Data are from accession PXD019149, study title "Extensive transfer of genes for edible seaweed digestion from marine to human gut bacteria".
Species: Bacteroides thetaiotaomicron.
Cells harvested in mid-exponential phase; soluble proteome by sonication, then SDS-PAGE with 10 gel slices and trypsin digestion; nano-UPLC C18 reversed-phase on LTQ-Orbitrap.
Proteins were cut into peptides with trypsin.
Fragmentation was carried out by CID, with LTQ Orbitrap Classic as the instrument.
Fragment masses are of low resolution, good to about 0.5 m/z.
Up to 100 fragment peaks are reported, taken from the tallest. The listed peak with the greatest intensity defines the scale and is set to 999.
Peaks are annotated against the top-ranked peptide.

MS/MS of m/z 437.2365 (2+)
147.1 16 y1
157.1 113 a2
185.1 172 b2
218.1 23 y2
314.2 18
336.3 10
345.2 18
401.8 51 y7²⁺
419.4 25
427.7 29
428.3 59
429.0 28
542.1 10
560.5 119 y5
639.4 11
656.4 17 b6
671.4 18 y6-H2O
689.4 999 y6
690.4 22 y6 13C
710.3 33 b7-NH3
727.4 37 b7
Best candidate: ALEDNIAK 99%
Modified residues: none
Monoisotopic mass: 872.4603 Da
Backbone bonds with an ion: 5 of 7
Precursor neutral mass: 872.458 Da
Order taken from the database: D4-I6